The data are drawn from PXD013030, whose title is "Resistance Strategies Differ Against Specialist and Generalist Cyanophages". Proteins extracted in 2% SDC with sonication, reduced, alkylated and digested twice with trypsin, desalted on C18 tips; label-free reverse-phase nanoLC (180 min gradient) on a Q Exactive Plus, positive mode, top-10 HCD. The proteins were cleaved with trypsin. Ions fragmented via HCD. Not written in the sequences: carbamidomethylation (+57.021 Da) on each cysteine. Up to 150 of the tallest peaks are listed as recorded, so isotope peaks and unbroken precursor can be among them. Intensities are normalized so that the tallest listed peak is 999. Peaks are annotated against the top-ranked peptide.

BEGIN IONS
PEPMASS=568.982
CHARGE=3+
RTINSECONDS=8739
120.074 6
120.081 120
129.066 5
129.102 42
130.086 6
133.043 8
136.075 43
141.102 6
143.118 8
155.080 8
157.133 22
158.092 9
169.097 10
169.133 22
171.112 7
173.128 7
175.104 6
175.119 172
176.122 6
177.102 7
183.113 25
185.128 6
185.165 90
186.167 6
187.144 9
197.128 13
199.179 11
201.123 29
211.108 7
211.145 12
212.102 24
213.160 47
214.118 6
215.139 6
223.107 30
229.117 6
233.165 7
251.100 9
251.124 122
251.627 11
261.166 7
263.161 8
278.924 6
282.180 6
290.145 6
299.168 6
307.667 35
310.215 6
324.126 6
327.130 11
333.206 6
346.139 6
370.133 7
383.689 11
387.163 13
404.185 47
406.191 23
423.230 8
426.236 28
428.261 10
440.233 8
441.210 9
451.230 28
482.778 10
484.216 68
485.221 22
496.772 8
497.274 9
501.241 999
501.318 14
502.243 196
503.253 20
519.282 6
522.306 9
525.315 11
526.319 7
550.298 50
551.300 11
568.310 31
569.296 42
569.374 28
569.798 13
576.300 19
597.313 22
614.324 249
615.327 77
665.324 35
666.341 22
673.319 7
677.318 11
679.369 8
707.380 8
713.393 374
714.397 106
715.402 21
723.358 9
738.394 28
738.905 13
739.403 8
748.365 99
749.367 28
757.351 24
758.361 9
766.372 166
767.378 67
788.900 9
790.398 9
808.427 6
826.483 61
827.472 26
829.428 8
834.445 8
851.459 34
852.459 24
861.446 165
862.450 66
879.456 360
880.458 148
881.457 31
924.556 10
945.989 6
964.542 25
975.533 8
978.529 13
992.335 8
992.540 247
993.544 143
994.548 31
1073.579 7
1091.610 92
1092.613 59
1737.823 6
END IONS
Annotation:
y1: 175.119
y2: 290.145
y3: 404.185
y4: 501.241
y4(2+): 251.124
y5: 614.324
y5(2+): 307.667
y6: 713.393
y7: 826.483
b2: 185.128
b4: 451.230
b5: 550.298
b6: 665.324
b7: 766.372
b7(2+): 383.689
b8: 879.456
b8(2+): 440.233
b9: 992.540
b9(2+): 496.772
b10: 1091.610
y1-17: 158.092
y3-17: 387.163
y4-17: 484.216
b7-18: 748.365
b8-18: 861.446
a2: 157.133
a5: 522.306
a8: 851.459
a9: 964.542
internal-IV-28: 185.165
internal-TL-28: 187.144
internal-TL-18: 197.128
internal-IP: 211.145
internal-PN: 212.102
internal-IV: 213.160
internal-TL: 215.139
internal-PND: 327.130
y1+i: 176.122
internal-IV-28+i: 186.167
y4(2+)+i: 251.627
y4-17+i: 485.221
b9(2+)+i: 497.274
y4+i: 502.243
b5+i: 551.300
y5+i: 615.327
y6+i: 714.397
y6+2i: 715.402
b7-18+i: 749.367
b7+i: 767.378
a8+i: 852.459
b8-18+i: 862.450
b8+i: 880.458
b8+2i: 881.457
b9+i: 993.544
b9+2i: 994.548
b10+i: 1092.613
Possible peptides:
1) LAEHVDTLIVIPNDR - 99%
Elemental formula: C75H125N21O24
Explained intensity: 82%
Cleavages seen: 12 of 14